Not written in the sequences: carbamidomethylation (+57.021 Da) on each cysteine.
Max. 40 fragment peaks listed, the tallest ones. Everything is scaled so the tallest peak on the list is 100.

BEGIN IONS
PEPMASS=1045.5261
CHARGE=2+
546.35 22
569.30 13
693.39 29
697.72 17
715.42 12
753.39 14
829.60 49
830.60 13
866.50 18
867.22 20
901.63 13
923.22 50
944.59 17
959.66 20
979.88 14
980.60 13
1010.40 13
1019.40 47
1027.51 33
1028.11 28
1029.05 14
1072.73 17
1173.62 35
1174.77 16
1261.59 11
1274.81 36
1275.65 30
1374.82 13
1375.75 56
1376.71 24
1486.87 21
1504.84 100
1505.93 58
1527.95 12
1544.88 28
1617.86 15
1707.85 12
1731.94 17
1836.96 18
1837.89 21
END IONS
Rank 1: MNLNIETTTQDK(+8)FYEVK(+8), confident
PTMs: a heavy SILAC label on K12 and a heavy SILAC label on K17
Chemical formula: C79[13C]12H144N18[15N]4O31S
Calculated monoisotopic mass: 2089.0373 Da
Precursor error: +0.2 ppm
Bonds covered: 14 of 16
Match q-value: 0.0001
From protein: Anti-sigma-B factor antagonist (rsbV, P66837)
Protein positions: 1-17
Species: Staphylococcus aureus
Observed mass: 2089.038 Da
Stretches of unproven order: M1-N2, V16-K17
Fragment assignments: 546.35 y4 | 569.30 b5-NH3 | 693.39 y5 | 715.42 b6 | 829.60 y6 | 830.60 y6 13C | 866.50 y14^2+ | 923.22 y15^2+ | 944.59 y7 | 1072.73 y8 | 1173.62 y9 | 1174.77 y9 13C | 1261.59 b11 | 1274.81 y10 | 1275.65 y10 13C | 1375.75 y11 | 1376.71 y11 13C | 1486.87 y12-H2O | 1504.84 y12 | 1505.93 y12 13C | 1544.88 b13 | 1617.86 y13 | 1707.85 b14 | 1731.94 y14 | 1836.96 b15 | 1837.89 b15 13C

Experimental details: Sampled organism(s): Staphylococcus aureus subsp. aureus str. Newman. Proteins were digested with trypsin. Expect fragment mass errors of up to 0.5 m/z.